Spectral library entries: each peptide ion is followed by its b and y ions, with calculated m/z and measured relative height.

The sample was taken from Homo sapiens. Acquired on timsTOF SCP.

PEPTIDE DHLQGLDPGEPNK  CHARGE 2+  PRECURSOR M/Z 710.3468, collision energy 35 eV
253.093; 92 [b2]
358.208; 53 [y3]
544.273; 99 [y5]
551.257; 43 [b5]
641.325; 100 [y6]
756.352; 58 [y7]
779.368; 85 [b7]
1054.516; 53 [y10]
1062.485; 56 [b10]

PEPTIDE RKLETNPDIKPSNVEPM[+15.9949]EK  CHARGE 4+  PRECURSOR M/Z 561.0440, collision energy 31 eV
276.155; 76 [y2]
325.147; 45 [y5^2+]
371.714; 32 [b6^2+]
398.287; 50 [b3]
423.191; 70 [y3]
520.244; 96 [y4]
523.745; 100 [y9^2+]
527.330; 65 [b4]
534.296; 50 [b9^2+]
628.378; 68 [b5]
644.334; 72 [y11^2+]
649.286; 97 [y5]
701.848; 24 [y12^2+]
742.421; 55 [b6]
747.407; 14 [b13^2+]
748.355; 73 [y6]
750.374; 92 [y13^2+]
796.941; 86 [b14^2+]
807.396; 56 [y14^2+]
862.398; 87 [y7]
954.500; 50 [b8]
1046.482; 83 [y9]
1067.584; 53 [b9]
1174.577; 14 [y10]

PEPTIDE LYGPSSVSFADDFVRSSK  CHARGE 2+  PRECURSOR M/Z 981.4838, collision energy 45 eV
477.278; 100 [y4]
704.361; 74 [b7]
723.415; 87 [y6]
953.469; 63 [y8]
1024.506; 60 [y9]
1124.526; 70 [b11]

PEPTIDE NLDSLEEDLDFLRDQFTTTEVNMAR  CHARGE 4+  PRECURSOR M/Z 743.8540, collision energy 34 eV
228.134; 35 [b2]
410.703; 29 [y7^2+]
491.239; 29 [y4]
511.750; 31 [y9^2+]
543.277; 31 [b5]
590.308; 36 [y5]
672.320; 22 [b6]
719.350; 100 [y6]
784.878; 22 [y13^2+]
801.362; 36 [b7]
820.398; 28 [y7]
902.423; 31 [b15^2+]
914.954; 30 [y15^2+]
916.389; 7 [b8]
921.446; 22 [y8]

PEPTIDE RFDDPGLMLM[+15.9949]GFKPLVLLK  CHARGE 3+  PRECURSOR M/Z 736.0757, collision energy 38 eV
260.197; 45 [y2]
316.145; 65 [b5^2+]
401.198; 55 [b7^2+]
419.204; 100 [b3]
466.718; 69 [b8^2+]
472.349; 40 [y4]
507.839; 54 [y9^2+]
523.260; 66 [b9^2+]
534.231; 79 [b4]
581.357; 80 [y10^2+]
596.778; 73 [b10^2+]
631.283; 24 [b5]
637.899; 45 [y11^2+]
682.486; 39 [y6]
688.305; 79 [b6]
703.419; 59 [y12^2+]
801.389; 45 [b7]
810.581; 48 [y7]
811.397; 45 [b14^2+]
836.998; 47 [y15^2+]
932.429; 53 [b8]
957.650; 31 [y8]
974.015; 69 [b17^2+]
1014.671; 7 [y9]
1045.514; 32 [b9]
1192.549; 22 [b10]

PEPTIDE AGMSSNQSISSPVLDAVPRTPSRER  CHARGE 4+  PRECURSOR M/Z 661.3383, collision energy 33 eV
260.106; 47 [b3]
347.138; 42 [b4]
451.252; 40 [y7^2+]
548.213; 37 [b6]
584.831; 45 [y10^2+]
642.344; 36 [y11^2+]
676.272; 8 [b7]
698.886; 38 [y12^2+]
796.947; 100 [y14^2+]
840.463; 38 [y15^2+]
883.979; 9 [y16^2+]
984.037; 42 [y18^2+]

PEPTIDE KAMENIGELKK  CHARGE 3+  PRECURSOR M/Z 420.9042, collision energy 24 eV
275.208; 46 [y2]
331.180; 39 [b3]
388.292; 65 [y3]
460.222; 41 [b4]
517.334; 69 [y4]
566.805; 60 [y10^2+]
574.265; 100 [b5]
574.356; 43 [y5]
687.440; 28 [y6]
744.371; 16 [b7]
801.483; 25 [y7]

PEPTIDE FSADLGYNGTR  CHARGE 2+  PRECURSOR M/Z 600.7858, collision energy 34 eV
235.108; 66 [b2]
421.172; 47 [b4]
534.256; 62 [b5]
591.277; 100 [b6]
610.294; 57 [y5]
667.316; 90 [y6]
754.341; 51 [b7]
780.400; 39 [y7]
895.427; 37 [y8]
925.405; 62 [b9]
966.464; 39 [y9]

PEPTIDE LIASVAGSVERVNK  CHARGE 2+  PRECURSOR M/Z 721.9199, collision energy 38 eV
298.213; 100 [b3]
484.313; 73 [b5]
516.325; 86 [y4]
645.368; 60 [y5]
888.490; 81 [y8]
959.527; 97 [y9]
1058.595; 11 [y10]
1182.684; 55 [b12]
1216.664; 30 [y12]

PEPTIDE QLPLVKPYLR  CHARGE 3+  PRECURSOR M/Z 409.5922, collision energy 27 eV
274.663; 53 [y4^2+]
338.711; 49 [y5^2+]
444.787; 36 [y7^2+]
451.266; 42 [y3]
493.313; 33 [y8^2+]
548.319; 100 [y4]
676.414; 33 [y5]
775.482; 34 [y6]
776.503; 32 [b7]
888.567; 14 [y7]

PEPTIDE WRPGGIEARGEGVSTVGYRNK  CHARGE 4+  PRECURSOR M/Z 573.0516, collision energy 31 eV
343.188; 58 [b2]
368.709; 76 [y6^2+]
398.709; 63 [b7^2+]
417.257; 61 [y3]
419.233; 95 [y7^2+]
462.749; 79 [y8^2+]
554.283; 69 [b5]
580.320; 86 [y4]
605.310; 51 [b11^2+]
605.315; 55 [y11^2+]
633.821; 91 [b12^2+]
633.826; 57 [y12^2+]
637.342; 100 [y5]
667.367; 26 [b6]
683.355; 86 [b13^2+]
726.871; 65 [b14^2+]
736.410; 55 [y6]
777.395; 56 [b15^2+]
796.410; 54 [b7]
811.916; 54 [y15^2+]
826.929; 32 [b16^2+]
837.458; 41 [y7]
924.490; 46 [y8]
925.479; 51 [y18^2+]